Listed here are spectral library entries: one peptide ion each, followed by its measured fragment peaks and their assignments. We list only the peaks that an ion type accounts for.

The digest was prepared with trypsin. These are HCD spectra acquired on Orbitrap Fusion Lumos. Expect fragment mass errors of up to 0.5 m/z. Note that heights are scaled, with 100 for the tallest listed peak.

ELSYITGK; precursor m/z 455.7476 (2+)
186.2;6 [y2-H2O]
204.1;39 [y2]
215.2;62 [a2]
225.1;11 [b2-H2O]
243.1;6 [b2]
305.2;100 [y3]
312.1;10 [b3-H2O]
400.3;7 [y4-H2O]
418.3;80 [y4]
419.3;17 [y4 iso1]
475.2;4 [b4-H2O]
563.4;2 [y5-H2O]
581.4;32 [y5]
582.4;11 [y5 iso1]
668.4;84 [y6]
669.4;31 [y6 iso1]
689.4;2 [b6-H2O]
781.6;4 [y7]
782.5;2 [y7 iso1]
Confidence: 0.99

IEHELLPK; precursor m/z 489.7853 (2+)
215.2;37 [a2]
226.2;19 [y2-H2O or b2-NH3]
243.2;19 [b2]
244.2;78 [y2]
357.3;11 [y3]
362.2;9 [b3-H2O]
368.9;100 [y6++]
380.2;26 [b3]
381.1;6 [b3 iso1]
424.4;33 [y7-H2O++]
433.4;25 [y7++]
470.4;10 [y4]
509.3;33 [b4]
510.2;8 [b4 iso1]
581.4;5 [y5-H2O]
594.4;10 [a5]
599.4;21 [y5]
600.4;9 [y5 iso1]
604.4;9 [b5-H2O]
622.3;71 [b5]
623.4;24 [b5 iso1]
717.4;7 [b6-H2O]
719.4;6 [y6-NH3]
735.5;33 [b6]
736.5;56 [y6]
737.5;30 [y6 iso1]
865.6;27 [y7]
Confidence: 0.99

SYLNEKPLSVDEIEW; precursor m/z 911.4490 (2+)
159.0;26 [immonium W]
205.1;55 [y1]
223.1;58 [a2]
251.2;64 [b2]
364.2;31 [b3]
478.3;27 [b4]
590.3;23 [b5-NH3]
607.4;35 [b5]
945.6;25 [b8]
1131.6;68 [b10]
1132.6;27 [b10 iso1]
1246.6;23 [b11]
1375.7;100 [b12]
1376.7;96 [b12 iso1]
Confidence: 0.99

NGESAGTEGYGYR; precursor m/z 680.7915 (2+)
172.1;20 [b2]
175.1;10 [y1]
273.2;4 [a3]
284.1;14 [b3-NH3]
301.2;36 [b3]
338.1;5 [y2]
370.2;12 [b4-H2O]
388.2;7 [b4]
395.2;13 [y3]
488.3;3 [a6]
558.3;11 [y4]
559.2;4 [y4 iso1]
615.3;41 [y5]
744.4;22 [y6]
745.3;8 [y6 iso1]
845.5;20 [y7]
846.4;8 [y7 iso1]
884.5;12 [y8-H2O]
902.4;100 [y8]
903.4;44 [y8 iso1]
955.5;8 [y9-H2O]
973.5;53 [y9]
974.5;20 [y9 iso1]
1042.6;11 [y10-H2O]
1060.5;95 [y10]
1061.5;53 [y10 iso1]
1171.5;3 [y11-H2O]
1189.5;12 [y11]
1190.5;4 [y11 iso1]
1246.6;4 [y12]
Confidence: 0.99

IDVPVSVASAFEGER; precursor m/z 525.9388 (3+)
175.1;10 [y1]
201.2;12 [a2]
229.1;27 [b2]
328.2;11 [b3]
361.2;38 [y3]
391.4;9 [b8++]
397.3;12 [a4]
398.3;17 [y7++]
490.3;49 [y4]
491.3;15 [y4 iso1]
593.4;27 [b6-H2O]
594.4;12 [b6-H2O iso1]
611.4;27 [b6]
612.3;13 [b6 iso1]
624.7;8 [y12++]
637.3;100 [y5]
638.3;36 [y5 iso1]
708.4;50 [y6]
709.4;19 [y6 iso1]
795.4;86 [y7]
796.3;37 [y7 iso1]
850.5;8 [b9-H2O]
866.4;59 [y8]
867.5;24 [y8 iso1]
1052.5;23 [y10]
1053.5;14 [y10 iso1]
Confidence: 0.99